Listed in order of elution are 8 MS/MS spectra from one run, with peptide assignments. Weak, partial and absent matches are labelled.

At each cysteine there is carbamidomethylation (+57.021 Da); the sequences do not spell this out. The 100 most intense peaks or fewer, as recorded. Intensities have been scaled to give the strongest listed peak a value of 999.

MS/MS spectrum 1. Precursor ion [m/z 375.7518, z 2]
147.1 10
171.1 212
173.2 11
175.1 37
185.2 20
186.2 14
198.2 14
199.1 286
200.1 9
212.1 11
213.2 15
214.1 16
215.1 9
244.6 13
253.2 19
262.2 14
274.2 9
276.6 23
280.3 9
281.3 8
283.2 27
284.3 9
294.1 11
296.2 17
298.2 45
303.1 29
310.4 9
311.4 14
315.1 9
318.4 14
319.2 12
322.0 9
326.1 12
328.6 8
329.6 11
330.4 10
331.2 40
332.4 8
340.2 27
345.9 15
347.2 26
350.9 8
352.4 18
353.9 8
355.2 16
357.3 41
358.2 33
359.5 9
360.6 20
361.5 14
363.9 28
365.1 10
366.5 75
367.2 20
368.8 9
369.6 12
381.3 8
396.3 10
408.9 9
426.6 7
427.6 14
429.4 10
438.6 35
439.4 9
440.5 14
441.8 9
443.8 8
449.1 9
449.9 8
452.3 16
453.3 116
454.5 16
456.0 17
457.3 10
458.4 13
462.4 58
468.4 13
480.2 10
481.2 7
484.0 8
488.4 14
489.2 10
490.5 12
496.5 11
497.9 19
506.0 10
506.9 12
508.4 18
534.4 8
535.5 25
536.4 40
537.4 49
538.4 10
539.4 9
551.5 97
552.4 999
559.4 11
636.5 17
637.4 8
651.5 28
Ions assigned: 283.2 -> y3; 453.3 -> y5; 552.4 -> y6; 651.5 -> y7; 199.1 -> b2; 298.2 -> b3; 171.1 -> a2
Putative peptide: VVVGIAGK(+8.01) - 99%
Modified residues: a heavy SILAC label on K8
Bonds covered: 4 of 7
Order not fixed by the main ion series: G4-I5, A6-K8

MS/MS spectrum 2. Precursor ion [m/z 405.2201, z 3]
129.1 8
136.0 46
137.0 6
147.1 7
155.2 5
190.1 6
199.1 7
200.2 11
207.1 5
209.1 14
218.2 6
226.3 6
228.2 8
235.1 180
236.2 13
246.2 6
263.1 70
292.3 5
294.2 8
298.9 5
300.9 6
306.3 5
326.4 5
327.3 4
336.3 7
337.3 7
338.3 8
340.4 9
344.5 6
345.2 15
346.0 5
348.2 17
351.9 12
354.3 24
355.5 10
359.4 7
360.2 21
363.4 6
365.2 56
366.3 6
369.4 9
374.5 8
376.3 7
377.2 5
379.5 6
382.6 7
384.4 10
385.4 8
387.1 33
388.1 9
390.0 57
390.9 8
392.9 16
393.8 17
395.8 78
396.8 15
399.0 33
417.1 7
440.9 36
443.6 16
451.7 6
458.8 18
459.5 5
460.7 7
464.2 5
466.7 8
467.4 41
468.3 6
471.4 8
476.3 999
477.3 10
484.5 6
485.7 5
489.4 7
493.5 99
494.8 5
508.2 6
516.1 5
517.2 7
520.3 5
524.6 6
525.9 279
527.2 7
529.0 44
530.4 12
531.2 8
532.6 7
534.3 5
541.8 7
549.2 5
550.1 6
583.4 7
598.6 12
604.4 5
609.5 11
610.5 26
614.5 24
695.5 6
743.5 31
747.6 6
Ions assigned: 354.3 -> y3; 467.4 -> y4; 614.5 -> y5; 743.5 -> y6; 440.9 -> y7++; 476.3 -> y8++; 525.9 -> y9++; 263.1 -> b2; 365.2 -> b6-H2O++; 235.1 -> a2; 468.3 -> y4 iso1
Putative peptide: YVAHEFIQAK(+8.01) - 99%
Modified residues: a heavy SILAC label on K10
Bonds covered: 7 of 9
Order not fixed by the main ion series: Q8-K10

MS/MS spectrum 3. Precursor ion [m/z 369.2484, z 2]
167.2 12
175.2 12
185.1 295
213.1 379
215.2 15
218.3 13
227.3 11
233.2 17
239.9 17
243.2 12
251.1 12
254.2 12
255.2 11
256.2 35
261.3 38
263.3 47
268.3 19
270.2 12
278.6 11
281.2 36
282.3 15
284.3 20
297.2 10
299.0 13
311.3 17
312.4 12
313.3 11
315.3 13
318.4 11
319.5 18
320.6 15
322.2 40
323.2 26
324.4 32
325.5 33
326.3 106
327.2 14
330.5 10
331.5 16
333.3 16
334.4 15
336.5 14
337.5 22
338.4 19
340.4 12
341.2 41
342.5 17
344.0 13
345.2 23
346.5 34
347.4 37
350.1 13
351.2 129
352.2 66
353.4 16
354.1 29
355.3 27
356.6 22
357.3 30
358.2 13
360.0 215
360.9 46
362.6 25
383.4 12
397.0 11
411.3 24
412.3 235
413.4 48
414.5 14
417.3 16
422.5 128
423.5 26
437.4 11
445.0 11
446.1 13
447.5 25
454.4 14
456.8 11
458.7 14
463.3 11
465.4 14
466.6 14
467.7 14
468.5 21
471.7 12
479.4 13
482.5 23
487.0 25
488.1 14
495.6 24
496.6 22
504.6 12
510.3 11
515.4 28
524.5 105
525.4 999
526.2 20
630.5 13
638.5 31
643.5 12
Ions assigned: 185.1 -> y1; 256.2 -> y2; 412.3 -> y4; 525.4 -> y5; 638.5 -> y6; 213.1 -> b2; 326.3 -> b3; 482.5 -> b5; 360.0 -> p-H2O++; 413.4 -> y4 iso1
Putative peptide: VLLGVAR(+10.01) - 99%
Modified residues: a heavy SILAC label on R7
Bonds covered: 5 of 6
Order not fixed by the main ion series: G4-V5

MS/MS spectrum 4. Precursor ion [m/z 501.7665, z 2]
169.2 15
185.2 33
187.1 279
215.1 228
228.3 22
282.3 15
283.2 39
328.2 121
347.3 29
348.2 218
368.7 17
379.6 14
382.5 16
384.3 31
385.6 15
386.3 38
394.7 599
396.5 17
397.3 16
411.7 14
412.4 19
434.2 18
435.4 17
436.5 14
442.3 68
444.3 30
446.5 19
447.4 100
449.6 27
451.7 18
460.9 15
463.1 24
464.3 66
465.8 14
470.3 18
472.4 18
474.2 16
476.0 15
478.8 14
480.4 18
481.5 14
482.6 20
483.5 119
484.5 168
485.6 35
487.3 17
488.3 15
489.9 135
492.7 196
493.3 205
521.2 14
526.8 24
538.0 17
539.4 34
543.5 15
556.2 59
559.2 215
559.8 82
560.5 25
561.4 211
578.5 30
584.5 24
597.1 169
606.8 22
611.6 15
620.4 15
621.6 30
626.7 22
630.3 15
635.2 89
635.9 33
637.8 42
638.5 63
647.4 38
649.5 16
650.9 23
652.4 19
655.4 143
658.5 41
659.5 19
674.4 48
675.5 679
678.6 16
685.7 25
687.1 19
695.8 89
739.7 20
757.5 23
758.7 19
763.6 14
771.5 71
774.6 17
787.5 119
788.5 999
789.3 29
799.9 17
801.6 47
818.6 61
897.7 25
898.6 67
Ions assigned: 185.2 -> y1; 348.2 -> y2; 447.4 -> y3; 561.4 -> y4; 675.5 -> y5; 788.5 -> y6; 394.7 -> y6++; 215.1 -> b2; 328.2 -> b3; 442.3 -> b4; 655.4 -> b6; 818.6 -> b7; 771.5 -> y6-NH3; 187.1 -> a2; 492.7 -> p-H2O++; 789.3 -> y6 iso1
Putative peptide: DVLNNVYR(+10.01) - 99%
Modified residues: a heavy SILAC label on R8
Bonds covered: 6 of 7
Order not fixed by the main ion series: D1-V2

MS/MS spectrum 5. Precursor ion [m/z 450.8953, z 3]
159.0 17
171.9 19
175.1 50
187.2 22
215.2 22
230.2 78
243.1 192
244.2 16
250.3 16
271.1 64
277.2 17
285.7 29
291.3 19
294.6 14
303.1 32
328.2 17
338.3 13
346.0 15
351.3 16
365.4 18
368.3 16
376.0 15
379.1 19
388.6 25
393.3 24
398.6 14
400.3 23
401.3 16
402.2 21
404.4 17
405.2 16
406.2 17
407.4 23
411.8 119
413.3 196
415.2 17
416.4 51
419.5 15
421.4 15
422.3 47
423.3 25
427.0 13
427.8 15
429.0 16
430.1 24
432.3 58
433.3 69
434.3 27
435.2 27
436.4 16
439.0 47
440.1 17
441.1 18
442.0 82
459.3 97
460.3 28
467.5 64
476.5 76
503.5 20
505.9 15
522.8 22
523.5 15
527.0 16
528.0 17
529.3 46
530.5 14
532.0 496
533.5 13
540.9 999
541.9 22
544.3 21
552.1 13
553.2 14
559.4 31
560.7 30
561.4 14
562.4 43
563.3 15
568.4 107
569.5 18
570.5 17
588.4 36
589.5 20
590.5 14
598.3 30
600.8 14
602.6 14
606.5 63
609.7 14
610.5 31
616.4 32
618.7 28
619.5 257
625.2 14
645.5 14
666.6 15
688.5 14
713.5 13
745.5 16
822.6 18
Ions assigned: 175.1 -> y1; 303.1 -> y2; 402.2 -> y3; 459.3 -> y4; 588.4 -> y5; 411.8 -> y7++; 476.5 -> y8++; 540.9 -> y9++; 606.5 -> y10++; 271.1 -> b2; 400.3 -> b3; 529.3 -> b4; 616.4 -> b5; 532.0 -> y9-H2O++; 243.1 -> a2; 460.3 -> y4 iso1; 530.5 -> b4 iso1
Putative peptide: (+26.02)-LMEESFEGVKR - 85%
Modified residues: an acetaldehyde adduct on the N-terminus
Bonds covered: 10 of 10
Order not fixed by the main ion series: none

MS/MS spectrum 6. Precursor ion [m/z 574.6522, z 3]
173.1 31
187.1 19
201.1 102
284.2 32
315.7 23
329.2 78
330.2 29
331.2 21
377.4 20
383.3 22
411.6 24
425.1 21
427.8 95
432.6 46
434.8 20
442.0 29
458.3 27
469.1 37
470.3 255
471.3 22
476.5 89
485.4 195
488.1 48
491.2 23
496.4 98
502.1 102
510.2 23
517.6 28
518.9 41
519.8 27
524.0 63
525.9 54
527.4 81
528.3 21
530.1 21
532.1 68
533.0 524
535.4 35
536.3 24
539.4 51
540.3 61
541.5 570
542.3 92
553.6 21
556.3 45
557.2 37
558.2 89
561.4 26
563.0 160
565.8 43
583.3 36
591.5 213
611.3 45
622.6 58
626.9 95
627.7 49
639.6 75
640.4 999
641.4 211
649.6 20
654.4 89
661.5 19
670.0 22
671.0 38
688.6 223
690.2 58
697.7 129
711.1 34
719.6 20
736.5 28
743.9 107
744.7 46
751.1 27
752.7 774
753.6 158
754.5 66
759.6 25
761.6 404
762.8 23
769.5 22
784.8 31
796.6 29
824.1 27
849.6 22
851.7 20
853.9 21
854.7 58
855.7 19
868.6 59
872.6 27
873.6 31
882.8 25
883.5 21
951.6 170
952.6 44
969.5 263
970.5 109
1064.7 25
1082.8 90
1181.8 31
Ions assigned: 284.2 -> y2; 383.3 -> y3; 470.3 -> y4; 541.5 -> y5; 640.4 -> y6; 427.8 -> y8++; 697.7 -> y13++; 761.6 -> y14++; 201.1 -> b2; 329.2 -> b3; 539.4 -> b5; 654.4 -> b6; 868.6 -> b8; 1082.8 -> b10; 1181.8 -> b11; 591.5 -> b11++; 626.9 -> b12++; 688.6 -> y13-H2O++; 752.7 -> y14-H2O++; 533.0 -> b10-H2O++; 476.5 -> b9-H2O++ or y9-H2O++; 485.4 -> y9++ or b9++; 951.6 -> b9-H2O or y9-H2O; 969.5 -> b9 or y9; 471.3 -> y4 iso1; 542.3 -> y5 iso1; 641.4 -> y6 iso1
Putative peptide: TVQPIDVDTIVASVEK(+8.01) - 99%
Modified residues: a heavy SILAC label on K16
Bonds covered: 10 of 15
Order not fixed by the main ion series: T1-V2, P4-I5, V7-D8, T9-I10, E15-K16

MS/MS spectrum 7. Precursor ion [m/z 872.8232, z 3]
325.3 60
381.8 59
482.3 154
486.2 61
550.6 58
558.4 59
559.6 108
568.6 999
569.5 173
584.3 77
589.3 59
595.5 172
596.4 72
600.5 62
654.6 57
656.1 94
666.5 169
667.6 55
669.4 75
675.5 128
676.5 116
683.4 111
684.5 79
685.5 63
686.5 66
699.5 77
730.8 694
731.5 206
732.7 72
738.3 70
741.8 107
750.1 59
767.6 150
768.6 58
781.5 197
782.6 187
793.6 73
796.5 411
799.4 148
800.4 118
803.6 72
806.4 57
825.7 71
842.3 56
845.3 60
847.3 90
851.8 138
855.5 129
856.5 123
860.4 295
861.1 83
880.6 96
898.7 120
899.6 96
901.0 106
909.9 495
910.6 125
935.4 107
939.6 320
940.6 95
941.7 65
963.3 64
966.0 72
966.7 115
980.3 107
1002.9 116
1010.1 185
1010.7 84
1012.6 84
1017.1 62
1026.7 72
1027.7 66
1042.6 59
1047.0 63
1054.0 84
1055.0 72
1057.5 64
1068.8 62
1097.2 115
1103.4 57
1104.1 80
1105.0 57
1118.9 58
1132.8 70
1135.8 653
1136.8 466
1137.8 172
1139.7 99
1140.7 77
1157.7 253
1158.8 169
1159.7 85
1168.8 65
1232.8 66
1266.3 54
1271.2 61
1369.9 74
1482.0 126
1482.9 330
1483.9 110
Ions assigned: 482.3 -> y6; 595.5 -> y7; 666.5 -> y8; 767.6 -> y9; 939.6 -> y11; 1135.8 -> y13; 568.6 -> y13++; 730.8 -> y17++; 860.4 -> y19++; 909.9 -> y20++; 686.5 -> b7; 799.4 -> b8; 898.7 -> b9; 1026.7 -> b10; 1157.7 -> b11; 1482.0 -> b15; 741.8 -> b15++; 880.6 -> b9-H2O; 1139.7 -> b11-H2O; 596.4 -> y7 iso1; 667.6 -> y8 iso1; 768.6 -> y9 iso1; 940.6 -> y11 iso1; 1136.8 -> y13 iso1; 1158.8 -> b11 iso1
Putative peptide: GIDSLLSIVQMPGGIPVATTAIGAAGAK(+8.01) - 60%; or GLDSLLSIVQMPGGIPVATTAIGAAGAK(+8.01) - 30%
Leucine and isoleucine cannot be told apart here.

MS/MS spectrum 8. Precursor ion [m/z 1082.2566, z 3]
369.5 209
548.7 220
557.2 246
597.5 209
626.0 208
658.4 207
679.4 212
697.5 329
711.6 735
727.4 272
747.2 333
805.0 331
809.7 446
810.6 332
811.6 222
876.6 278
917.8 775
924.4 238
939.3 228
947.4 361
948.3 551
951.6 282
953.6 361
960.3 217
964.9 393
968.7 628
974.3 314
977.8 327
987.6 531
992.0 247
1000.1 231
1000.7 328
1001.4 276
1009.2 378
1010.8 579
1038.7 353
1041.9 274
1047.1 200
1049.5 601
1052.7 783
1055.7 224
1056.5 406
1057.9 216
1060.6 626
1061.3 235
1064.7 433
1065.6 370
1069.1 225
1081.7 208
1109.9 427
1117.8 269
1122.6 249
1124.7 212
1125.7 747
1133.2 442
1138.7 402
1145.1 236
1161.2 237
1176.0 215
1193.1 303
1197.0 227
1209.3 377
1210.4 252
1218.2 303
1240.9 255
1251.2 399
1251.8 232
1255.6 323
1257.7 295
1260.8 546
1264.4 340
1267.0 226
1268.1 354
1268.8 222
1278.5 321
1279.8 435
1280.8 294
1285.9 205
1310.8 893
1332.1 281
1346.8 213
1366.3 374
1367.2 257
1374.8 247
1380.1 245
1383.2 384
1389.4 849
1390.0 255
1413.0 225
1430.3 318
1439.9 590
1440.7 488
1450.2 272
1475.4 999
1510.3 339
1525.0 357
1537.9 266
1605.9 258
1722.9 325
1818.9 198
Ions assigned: 711.6 -> y7; 810.6 -> y8; 1010.8 -> y10; 1125.7 -> y11; 1310.8 -> y13; 1525.0 -> y15; 1383.2 -> y27++; 809.7 -> b8; 1279.8 -> b13; 917.8 -> b18++; 1060.6 -> b21++; 1218.2 -> b24++; 1268.1 -> b25++; 1374.8 -> b27++; 1510.3 -> b30++; 1209.3 -> b24-H2O++; 1251.8 -> a13; 811.6 -> y8 iso1; 1280.8 -> b13 iso1
Putative peptide: NIPGVQVTTAQGLNVLDITNADSLVITEAAAK(+8.01) - 90%
Modified residues: a heavy SILAC label on K32
Bonds covered: 12 of 31
Order not fixed by the main ion series: N1-V5, Q6-T8, T9-L13, N14-D17, N20-A21, S23-L24, I26-T27, E28-A30, A31-K32

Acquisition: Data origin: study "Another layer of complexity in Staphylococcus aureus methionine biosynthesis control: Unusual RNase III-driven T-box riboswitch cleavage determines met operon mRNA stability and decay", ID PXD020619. Material from Staphylococcus aureus subsp. aureus str. Newman was analysed. Glass-bead lysis, TCEP reduction, iodoacetamide alkylation, tryptic in-solution digest, C18 ZipTip desalting; nanoLC (20 cm C18, 180 min acetonitrile gradient) on Orbitrap Elite/Velos Pro, full scan at 60,000 resolution, top-20 CID MS/MS in ion trap. The enzyme used for digestion was trypsin. Dissociation method: CID. Fragments were measured at unit resolution, so match them within 0.5 m/z.